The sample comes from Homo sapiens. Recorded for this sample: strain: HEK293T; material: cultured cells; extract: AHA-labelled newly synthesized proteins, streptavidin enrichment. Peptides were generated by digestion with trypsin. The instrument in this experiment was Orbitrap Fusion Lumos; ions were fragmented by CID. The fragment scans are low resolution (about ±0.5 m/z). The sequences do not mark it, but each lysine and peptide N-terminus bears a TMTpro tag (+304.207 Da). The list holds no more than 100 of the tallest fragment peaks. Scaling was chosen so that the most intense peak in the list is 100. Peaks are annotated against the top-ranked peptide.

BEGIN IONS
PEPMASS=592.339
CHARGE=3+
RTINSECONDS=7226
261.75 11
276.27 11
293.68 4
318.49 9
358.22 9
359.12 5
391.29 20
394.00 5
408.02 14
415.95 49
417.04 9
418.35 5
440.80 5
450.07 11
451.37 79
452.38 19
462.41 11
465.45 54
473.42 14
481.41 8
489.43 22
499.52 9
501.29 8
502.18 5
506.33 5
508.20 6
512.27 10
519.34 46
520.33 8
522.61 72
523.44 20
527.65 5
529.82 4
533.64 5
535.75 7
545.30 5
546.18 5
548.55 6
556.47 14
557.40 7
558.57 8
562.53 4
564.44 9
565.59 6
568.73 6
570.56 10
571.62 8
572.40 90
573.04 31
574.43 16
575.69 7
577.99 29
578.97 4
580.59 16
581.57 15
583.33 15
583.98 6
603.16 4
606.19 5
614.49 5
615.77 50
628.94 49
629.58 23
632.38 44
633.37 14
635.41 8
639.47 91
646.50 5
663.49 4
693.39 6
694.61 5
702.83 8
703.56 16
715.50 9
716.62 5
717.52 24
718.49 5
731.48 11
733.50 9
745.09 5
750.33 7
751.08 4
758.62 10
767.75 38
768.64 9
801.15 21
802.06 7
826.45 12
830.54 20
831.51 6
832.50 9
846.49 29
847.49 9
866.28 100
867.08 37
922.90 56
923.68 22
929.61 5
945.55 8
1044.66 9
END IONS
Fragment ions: y2 = 276.27, y3 = 391.29, b6^2+ = 465.45, y8^2+ = 473.42, b2 = 489.43, y4-H2O = 501.29, y4 = 519.34, y4 isotope = 520.33, b8^2+ = 572.40, y5-H2O = 614.49, b9^2+ = 628.94, y5 = 632.38, y5 isotope = 633.37, b4 = 717.52, b4 isotope = 718.49, y6 = 731.48, b12^2+ = 801.15, b5 = 830.54, b5 isotope = 831.51, y7 = 846.49, y7 isotope = 847.49, b6 = 929.61, y8 = 945.55, b7 = 1044.66
Leading candidate: AIPMLVDVLQDTR
Posterior probability: 0.99
Calculated mass: 1773.9983 Da; Explained intensity: 31%; Backbone bonds with an ion: 10 of 12; Species: Homo sapiens; Measured neutral mass: 1773.995 Da